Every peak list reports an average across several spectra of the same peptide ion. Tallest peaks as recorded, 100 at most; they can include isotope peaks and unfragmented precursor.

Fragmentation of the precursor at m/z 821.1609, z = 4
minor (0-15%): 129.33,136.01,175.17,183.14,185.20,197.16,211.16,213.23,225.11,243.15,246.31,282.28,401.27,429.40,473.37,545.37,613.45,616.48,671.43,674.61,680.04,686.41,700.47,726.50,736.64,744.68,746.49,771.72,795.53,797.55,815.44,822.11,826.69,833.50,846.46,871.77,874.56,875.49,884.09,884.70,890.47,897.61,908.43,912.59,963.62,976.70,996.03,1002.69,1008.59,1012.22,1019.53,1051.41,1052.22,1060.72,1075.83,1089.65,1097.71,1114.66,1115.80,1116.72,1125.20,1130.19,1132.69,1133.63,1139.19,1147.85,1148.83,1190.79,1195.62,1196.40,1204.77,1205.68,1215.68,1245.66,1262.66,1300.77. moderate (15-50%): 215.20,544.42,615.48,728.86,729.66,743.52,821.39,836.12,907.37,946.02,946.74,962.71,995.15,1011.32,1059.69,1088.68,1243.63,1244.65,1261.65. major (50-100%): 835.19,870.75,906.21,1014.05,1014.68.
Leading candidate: ELGFDALRDDEPLAAPDRPDTIMQAANIAR (very high, 99%)
Modifications: none | Elemental formula: C140H225N41O48S | Share of listed intensity explained: 57% | Cleavages seen: 20 of 29 | Order not fixed by the main ion series: E1-L2, D5-L7, P16-R18, P19-D20, T21-I22, N27-I28
Marked peaks: 175.17 = y1 | 215.20 = a2 | 225.11 = b2-H2O | 243.15 = b2 | 246.31 = y2 | 473.37 = y4 | 544.42 = y5 | 545.37 = y5 isotope | 615.48 = y6 | 616.48 = y6 isotope | 680.04 = b12++ | 726.50 = y7-NH3 | 743.52 = y7 | 744.68 = y7 isotope | 746.49 = b7 | 835.19 = y15++ | 870.75 = y16++ | 874.56 = y8 | 875.49 = y8 isotope | 884.09 = y24+++ or b24-H2O+++ | 906.21 = y17++ | 946.02 = y26+++ | 962.71 = y18++ | 995.15 = y27+++ | 1011.32 = y19++ | 1014.05 = y28+++ | 1075.83 = y20++ | 1088.68 = y10 | 1089.65 = y10 isotope | 1097.71 = b20++ | 1114.66 = b10-H2O | 1132.69 = b10 | 1133.63 = b10 isotope | 1190.79 = y22++ | 1204.77 = b22++ | 1243.63 = b11-H2O | 1261.65 = b11 | 1262.66 = b11 isotope | 1300.77 = y12

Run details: Sampled organism(s): Zea mays. Fragmentation used: HCD. MS2 resolution: low (0.5 m/z tolerance).